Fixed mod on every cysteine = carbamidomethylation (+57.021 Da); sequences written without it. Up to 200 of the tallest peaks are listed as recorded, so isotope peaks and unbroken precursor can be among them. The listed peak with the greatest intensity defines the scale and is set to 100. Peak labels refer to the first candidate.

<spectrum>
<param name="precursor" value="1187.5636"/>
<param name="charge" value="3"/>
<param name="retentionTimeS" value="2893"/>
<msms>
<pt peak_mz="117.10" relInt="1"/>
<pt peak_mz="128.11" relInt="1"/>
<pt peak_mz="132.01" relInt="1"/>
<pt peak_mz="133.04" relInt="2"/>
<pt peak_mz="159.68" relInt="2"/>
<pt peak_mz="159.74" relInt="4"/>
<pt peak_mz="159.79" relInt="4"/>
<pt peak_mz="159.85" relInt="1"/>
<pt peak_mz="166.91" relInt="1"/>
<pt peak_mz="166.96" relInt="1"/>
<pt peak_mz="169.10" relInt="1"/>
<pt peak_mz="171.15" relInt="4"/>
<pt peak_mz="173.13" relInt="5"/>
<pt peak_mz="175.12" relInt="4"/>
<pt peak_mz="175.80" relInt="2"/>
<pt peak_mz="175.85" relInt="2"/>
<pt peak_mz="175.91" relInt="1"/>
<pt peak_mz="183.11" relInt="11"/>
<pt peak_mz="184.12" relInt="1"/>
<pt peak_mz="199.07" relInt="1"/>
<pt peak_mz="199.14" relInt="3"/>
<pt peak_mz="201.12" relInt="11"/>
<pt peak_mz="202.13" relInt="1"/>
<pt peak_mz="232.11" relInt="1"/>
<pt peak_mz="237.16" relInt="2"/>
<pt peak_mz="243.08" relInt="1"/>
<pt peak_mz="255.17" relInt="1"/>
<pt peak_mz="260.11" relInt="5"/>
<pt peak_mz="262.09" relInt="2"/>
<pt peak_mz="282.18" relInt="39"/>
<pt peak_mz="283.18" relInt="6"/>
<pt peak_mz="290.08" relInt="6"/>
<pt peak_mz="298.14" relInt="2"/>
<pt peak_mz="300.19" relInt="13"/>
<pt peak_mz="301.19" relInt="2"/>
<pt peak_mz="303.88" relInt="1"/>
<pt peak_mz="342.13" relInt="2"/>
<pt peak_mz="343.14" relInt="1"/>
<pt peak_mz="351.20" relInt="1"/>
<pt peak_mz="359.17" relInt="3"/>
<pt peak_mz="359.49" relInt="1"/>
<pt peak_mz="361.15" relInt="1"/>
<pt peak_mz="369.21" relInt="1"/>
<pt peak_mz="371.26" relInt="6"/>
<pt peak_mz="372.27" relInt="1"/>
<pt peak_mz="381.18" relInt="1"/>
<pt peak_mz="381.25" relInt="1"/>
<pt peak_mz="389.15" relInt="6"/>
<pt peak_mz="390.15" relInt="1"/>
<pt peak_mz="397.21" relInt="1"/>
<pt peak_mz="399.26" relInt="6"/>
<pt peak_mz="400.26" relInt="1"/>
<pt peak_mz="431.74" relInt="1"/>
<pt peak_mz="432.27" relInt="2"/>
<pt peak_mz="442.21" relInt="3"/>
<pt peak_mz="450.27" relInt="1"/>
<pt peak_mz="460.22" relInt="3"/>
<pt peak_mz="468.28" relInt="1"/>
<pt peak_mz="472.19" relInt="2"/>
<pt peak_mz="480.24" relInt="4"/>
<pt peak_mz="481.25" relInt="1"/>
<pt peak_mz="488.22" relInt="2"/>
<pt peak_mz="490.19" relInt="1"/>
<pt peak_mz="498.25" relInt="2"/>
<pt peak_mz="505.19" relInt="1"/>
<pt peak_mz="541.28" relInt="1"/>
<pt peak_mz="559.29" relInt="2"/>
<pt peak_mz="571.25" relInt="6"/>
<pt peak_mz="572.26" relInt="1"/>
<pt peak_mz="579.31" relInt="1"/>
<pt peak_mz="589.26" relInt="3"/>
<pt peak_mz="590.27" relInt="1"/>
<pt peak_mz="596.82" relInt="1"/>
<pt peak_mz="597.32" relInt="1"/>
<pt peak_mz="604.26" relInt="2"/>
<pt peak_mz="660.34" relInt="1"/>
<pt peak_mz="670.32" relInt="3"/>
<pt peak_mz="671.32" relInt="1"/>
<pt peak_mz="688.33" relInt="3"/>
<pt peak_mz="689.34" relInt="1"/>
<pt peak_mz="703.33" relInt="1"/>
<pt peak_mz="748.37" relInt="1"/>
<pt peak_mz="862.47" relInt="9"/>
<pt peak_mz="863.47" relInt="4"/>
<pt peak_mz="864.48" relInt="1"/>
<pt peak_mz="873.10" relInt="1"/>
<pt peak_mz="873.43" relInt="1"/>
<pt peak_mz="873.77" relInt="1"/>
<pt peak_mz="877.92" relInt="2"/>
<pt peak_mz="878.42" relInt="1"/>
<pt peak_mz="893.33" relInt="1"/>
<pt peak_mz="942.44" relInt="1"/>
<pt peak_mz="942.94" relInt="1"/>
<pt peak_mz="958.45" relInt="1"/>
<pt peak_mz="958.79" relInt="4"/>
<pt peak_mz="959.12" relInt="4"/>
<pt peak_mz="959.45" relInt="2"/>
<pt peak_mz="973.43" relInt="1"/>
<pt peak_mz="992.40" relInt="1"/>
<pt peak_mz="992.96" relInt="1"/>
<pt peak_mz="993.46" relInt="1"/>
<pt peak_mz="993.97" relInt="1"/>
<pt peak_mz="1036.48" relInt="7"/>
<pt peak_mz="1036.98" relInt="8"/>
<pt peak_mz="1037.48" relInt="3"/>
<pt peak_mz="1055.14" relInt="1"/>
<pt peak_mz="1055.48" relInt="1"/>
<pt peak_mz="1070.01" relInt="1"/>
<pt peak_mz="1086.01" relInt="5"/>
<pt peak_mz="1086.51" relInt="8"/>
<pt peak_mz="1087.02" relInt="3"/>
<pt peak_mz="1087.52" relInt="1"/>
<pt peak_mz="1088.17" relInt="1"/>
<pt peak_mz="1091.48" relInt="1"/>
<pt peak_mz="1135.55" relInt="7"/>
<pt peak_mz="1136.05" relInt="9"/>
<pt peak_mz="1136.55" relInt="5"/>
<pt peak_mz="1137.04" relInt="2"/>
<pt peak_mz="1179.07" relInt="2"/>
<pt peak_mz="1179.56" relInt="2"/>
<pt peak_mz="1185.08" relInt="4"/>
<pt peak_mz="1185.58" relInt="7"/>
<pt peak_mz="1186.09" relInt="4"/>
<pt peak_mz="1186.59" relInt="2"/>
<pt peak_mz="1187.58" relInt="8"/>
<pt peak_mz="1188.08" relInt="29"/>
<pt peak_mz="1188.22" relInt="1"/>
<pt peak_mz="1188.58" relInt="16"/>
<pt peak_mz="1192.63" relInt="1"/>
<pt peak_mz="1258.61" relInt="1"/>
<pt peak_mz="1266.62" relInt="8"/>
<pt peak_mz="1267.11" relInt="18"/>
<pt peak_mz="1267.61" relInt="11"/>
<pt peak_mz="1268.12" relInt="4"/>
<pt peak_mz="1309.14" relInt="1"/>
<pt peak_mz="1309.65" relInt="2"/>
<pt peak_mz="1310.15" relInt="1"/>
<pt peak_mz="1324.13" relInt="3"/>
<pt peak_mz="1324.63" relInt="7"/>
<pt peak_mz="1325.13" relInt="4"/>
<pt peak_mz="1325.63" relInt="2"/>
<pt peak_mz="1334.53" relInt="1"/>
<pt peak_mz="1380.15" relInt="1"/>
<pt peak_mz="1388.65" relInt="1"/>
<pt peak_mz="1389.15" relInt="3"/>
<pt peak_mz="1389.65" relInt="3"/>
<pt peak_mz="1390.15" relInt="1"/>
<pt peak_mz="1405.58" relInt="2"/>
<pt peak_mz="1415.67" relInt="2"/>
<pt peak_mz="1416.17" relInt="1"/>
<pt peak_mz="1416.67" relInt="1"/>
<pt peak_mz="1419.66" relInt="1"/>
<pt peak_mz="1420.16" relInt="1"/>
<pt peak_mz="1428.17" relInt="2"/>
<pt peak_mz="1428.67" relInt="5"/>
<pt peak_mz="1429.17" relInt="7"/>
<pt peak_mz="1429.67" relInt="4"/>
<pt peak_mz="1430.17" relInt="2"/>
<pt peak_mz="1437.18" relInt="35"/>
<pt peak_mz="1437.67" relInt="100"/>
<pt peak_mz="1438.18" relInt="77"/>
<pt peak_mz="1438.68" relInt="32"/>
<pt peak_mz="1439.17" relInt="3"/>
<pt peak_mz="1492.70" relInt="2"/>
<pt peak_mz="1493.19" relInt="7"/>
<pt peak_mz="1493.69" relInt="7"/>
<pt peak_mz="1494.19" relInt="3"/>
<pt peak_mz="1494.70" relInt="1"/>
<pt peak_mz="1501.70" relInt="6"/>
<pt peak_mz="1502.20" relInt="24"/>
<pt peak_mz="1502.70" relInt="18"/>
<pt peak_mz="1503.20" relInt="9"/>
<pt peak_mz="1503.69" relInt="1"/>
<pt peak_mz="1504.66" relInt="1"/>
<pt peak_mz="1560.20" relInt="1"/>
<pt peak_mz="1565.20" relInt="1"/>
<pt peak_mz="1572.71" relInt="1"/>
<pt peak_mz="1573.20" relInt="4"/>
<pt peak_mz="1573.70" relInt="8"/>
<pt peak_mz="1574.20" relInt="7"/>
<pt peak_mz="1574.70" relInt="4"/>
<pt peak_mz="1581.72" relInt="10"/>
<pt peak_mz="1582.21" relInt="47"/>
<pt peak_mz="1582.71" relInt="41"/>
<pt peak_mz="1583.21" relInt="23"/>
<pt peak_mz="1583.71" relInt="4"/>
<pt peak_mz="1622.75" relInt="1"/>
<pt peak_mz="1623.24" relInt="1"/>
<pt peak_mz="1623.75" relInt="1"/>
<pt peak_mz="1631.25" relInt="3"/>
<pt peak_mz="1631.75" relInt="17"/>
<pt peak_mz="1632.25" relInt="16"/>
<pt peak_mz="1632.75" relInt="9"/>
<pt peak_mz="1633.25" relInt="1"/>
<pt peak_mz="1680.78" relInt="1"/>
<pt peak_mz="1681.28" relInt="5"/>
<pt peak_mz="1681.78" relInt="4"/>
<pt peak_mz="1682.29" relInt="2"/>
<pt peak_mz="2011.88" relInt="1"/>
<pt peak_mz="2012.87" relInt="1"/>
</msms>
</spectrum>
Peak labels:
m/z 175.12: y1 +R
m/z 432.27: y3 +TR
m/z 862.47: y7
m/z 431.74: y7++
m/z 1192.63: y10 +SKD
m/z 596.82: y10++
m/z 748.37: y13++ +SSE
m/z 877.92: y15++ +MQ
m/z 942.44: y16++ +E
m/z 992.96: y17++ +T
m/z 1036.48: y18++ +S
m/z 1086.01: y19++ +V
m/z 1135.55: y20++ +V
m/z 1185.08: y21++ +V
m/z 1266.62: y22++ +Y
m/z 1324.13: y23++ +D
m/z 1388.65: y24++ +E
m/z 1437.18: y25++ +P
m/z 1501.70: y26++ +E
m/z 1581.72: y27++ +C
m/z 1631.25: y28++ +V
m/z 1680.78: y29++ +V
m/z 201.12: b2 +VT
m/z 300.19: b3 +V
m/z 399.26: b4 +V
m/z 559.29: b5 +C
m/z 688.33: b6 +E
m/z 1565.20: b28++
m/z 480.24: y8-H2O++
m/z 1380.15: y24-NH3++
m/z 1428.17: y25-H2O++
m/z 1428.67: y25-NH3++
m/z 1492.70: y26-H2O++
m/z 1493.19: y26-NH3++
m/z 1572.71: y27-H2O++
m/z 1573.20: y27-NH3++
m/z 183.11: b2-H2O
m/z 282.18: b3-H2O
m/z 381.25: b4-H2O
m/z 541.28: b5-H2O
m/z 670.32: b6-H2O
m/z 173.13: a2
m/z 371.26: a4
m/z 660.34: a6
m/z 342.13: PED internal
m/z 359.17: VVC internal
m/z 389.15: VCE internal
m/z 460.22: TVVC internal
m/z 488.22: VVCE internal
m/z 490.19: TEMQ internal
m/z 505.19: PEDY internal
m/z 604.26: PEDYV internal
m/z 703.33: PEDYVV internal
m/z 133.04: immonium C(cam)
m/z 184.12: b2-H2O M+1
m/z 202.13: b2 M+1
m/z 283.18: b3-H2O M+1
m/z 301.19: b3 M+1
m/z 372.27: a4 M+1
m/z 390.15: VCE internal M+1
m/z 400.26: b4 M+1
m/z 597.32: y10++ M+1
m/z 671.32: b6-H2O M+1
m/z 689.34: b6 M+1
m/z 863.47: y7 M+1
m/z 864.48: y7 M+2
m/z 878.42: y15++ M+1
m/z 942.94: y16++ M+1
m/z 993.46: y17++ M+1
m/z 993.97: y17++ M+2
m/z 1036.98: y18++ M+1
m/z 1037.48: y18++ M+2
m/z 1086.51: y19++ M+1
m/z 1087.02: y19++ M+2
m/z 1087.52: y19++ M+3
m/z 1136.05: y20++ M+1
m/z 1136.55: y20++ M+2
m/z 1137.04: y20++ M+3
m/z 1185.58: y21++ M+1
m/z 1186.09: y21++ M+2
m/z 1186.59: y21++ M+3
m/z 1267.11: y22++ M+1
m/z 1267.61: y22++ M+2
m/z 1268.12: y22++ M+3
m/z 1324.63: y23++ M+1
m/z 1325.13: y23++ M+2
m/z 1325.63: y23++ M+3
m/z 1389.15: y24++ M+1
m/z 1389.65: y24++ M+2
m/z 1390.15: y24++ M+3
m/z 1429.17: y25-NH3++ M+1
m/z 1429.67: y25-NH3++ M+2
m/z 1430.17: y25-NH3++ M+3
m/z 1437.67: y25++ M+1
m/z 1438.18: y25++ M+2
m/z 1438.68: y25++ M+3
m/z 1493.69: y26-NH3++ M+1
m/z 1494.19: y26-NH3++ M+2
m/z 1494.70: y26-NH3++ M+3
m/z 1573.70: y27-NH3++ M+1
m/z 1574.20: y27-NH3++ M+2
m/z 1574.70: y27-NH3++ M+3
Candidates, best first:
1. VTVVCEPEDYVVVSTEMQSSESKDTSLETRR (almost certain)
Mods: only the fixed ones | Calculated monoisotopic mass: 3559.6658 Da | Error: +0.9 ppm | Matched intensity: 61% | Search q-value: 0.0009 | From protein: Bifunctional purine biosynthesis protein ATIC (ATIC, P31939) | Location: 142-172 | Organism: Homo sapiens | Measured neutral mass: 3559.669 Da | Stretches of unproven order: V1-T2, M17-Q18, S19-E21, S22-D24, T25-E28, T29-R30

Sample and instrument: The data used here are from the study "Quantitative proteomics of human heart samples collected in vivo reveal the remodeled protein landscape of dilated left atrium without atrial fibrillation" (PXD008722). Organism: Homo sapiens. The sample: material: right atrium biopsy; clinical group: mitral valve regurgitation; fraction: 1. The proteins were cleaved with trypsin. Setup: Q Exactive, HCD.